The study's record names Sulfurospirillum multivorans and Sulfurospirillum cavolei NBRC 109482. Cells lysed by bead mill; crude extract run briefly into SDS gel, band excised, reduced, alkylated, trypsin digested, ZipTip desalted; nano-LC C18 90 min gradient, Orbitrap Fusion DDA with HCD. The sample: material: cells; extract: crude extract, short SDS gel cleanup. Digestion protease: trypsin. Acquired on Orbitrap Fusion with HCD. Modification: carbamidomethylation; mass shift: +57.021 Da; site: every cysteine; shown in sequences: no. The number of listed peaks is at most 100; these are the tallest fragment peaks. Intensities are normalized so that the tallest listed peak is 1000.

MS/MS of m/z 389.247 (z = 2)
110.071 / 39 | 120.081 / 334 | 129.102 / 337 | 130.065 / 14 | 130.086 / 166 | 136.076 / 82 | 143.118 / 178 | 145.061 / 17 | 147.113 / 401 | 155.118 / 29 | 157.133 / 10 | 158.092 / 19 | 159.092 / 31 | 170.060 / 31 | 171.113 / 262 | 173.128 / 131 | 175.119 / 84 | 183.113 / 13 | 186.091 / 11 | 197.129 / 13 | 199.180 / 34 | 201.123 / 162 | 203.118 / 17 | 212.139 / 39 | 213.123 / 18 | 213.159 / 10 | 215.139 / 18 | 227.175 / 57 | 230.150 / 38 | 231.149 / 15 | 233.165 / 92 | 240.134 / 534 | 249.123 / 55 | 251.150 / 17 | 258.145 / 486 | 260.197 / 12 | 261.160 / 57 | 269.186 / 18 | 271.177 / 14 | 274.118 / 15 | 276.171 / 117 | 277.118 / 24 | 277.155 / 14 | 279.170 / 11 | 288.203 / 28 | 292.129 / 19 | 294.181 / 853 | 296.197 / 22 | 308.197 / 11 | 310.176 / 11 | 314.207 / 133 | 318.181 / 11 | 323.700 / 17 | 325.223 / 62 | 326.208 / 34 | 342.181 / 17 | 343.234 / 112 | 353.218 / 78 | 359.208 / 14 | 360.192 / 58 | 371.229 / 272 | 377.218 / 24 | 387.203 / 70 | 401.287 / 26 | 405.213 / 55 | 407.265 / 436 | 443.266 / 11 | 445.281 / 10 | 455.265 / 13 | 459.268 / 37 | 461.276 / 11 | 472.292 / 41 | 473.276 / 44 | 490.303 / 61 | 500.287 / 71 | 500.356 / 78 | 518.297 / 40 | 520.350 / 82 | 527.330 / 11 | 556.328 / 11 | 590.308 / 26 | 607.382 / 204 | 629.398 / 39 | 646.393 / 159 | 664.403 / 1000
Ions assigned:
ion	m/z
y1	147.113
y2	294.181
y3	407.265
y4	520.350
y5	607.382
y6	664.403
b2	171.113
b3	258.145
b4	371.229
y1-H2O	129.102
y1-NH3	130.086
y2-H2O	276.171
y2-NH3	277.155
y6-H2O	646.393
y6-H2O^2	323.700
b3-H2O	240.134
b4-H2O	353.218
a2	143.118
a3	230.150
a4	343.234
internal-GS	145.061
internal-SI-CO	173.128
internal-SI-H2O	183.113
internal-IL-CO	199.180
internal-SI	201.123
internal-IL	227.175
internal-LF-CO	233.165
internal-LF	261.160
internal-SIL-H2O	296.197
internal-SIL	314.207
internal-SILF	461.276
imm(F)	120.081
What it could be:
1. LGSILFK, probability 0.99
Modifications: none; Molecular formula: C38H64N8O9; Theoretical neutral mass: 776.4796 Da; Intensity explained: 81%; Bond coverage: 6 of 6; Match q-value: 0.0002; Observed mass: 776.479 Da; Order taken from the database: none